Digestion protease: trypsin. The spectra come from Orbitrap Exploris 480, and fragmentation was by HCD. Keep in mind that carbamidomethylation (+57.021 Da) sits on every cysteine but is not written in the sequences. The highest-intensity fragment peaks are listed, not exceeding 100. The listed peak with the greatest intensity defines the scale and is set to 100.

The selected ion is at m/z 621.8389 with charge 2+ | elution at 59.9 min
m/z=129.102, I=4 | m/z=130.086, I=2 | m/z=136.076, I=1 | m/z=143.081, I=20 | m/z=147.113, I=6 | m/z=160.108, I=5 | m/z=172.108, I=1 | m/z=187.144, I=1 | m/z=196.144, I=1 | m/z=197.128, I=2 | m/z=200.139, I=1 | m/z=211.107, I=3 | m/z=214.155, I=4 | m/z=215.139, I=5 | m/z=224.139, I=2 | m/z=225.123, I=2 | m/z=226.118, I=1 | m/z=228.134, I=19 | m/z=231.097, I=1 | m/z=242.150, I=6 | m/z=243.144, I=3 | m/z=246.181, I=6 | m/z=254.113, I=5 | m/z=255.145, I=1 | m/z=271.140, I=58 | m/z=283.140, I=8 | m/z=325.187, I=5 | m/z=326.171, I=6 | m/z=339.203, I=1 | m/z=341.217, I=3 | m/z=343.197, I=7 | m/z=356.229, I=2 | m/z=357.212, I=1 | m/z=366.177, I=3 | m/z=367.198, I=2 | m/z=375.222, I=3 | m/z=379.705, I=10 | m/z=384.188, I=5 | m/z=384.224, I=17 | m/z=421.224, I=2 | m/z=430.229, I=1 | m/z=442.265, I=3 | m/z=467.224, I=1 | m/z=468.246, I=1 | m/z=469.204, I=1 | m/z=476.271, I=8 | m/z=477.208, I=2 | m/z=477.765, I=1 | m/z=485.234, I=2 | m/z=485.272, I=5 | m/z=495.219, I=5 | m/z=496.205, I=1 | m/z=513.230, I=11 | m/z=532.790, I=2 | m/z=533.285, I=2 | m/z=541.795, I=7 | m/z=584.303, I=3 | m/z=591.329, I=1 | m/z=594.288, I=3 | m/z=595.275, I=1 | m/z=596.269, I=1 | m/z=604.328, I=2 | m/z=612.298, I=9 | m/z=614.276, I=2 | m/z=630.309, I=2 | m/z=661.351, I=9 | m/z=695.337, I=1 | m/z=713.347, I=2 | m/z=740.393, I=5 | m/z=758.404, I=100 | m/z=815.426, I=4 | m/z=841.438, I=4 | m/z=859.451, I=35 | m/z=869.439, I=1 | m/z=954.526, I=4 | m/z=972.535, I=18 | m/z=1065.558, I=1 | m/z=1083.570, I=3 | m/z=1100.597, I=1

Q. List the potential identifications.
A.
- [+43.0058]-VQLTPGQTEVK (confidence 0.85)
- something else (confidence 0.15)

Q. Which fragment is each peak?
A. 129.102 = y1-H2O; 130.086 = y1-NH3; 143.081 = b1; 147.113 = y1; 187.144 = internal LT-CO; 197.128 = internal LT-H2O; 214.155 = internal QL-CO; 215.139 = internal LT; 231.097 = internal TE; 242.150 = internal QL; 243.144 = a2; 246.181 = y2; 254.113 = b2-NH3; 271.140 = b2; 283.140 = internal PGQ; 325.187 = internal QLT-H2O; 343.197 = internal QLT; 356.229 = a3; 357.212 = y3-H2O; 367.198 = b3-NH3; 375.222 = y3; 379.705 = y7 2+; 384.188 = internal TPGQ; 384.224 = b3; 421.224 = y8-H2O 2+; 430.229 = y8 2+; 468.246 = b4-NH3; 476.271 = y4; 477.765 = y9-H2O 2+; 485.272 = b4; 513.230 = internal PGQTE; 541.795 = y10-H2O 2+; 604.328 = y5; 612.298 = internal PGQTEV; 661.351 = y6; 740.393 = y7-H2O; 758.404 = y7; 841.438 = y8-H2O; 859.451 = y8; 954.526 = y9-H2O; 972.535 = y9; 1083.570 = y10-NH3; 1100.597 = y10

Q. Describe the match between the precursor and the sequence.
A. Since the calculated m/z is 621.8381, the error works out to +1.4 ppm.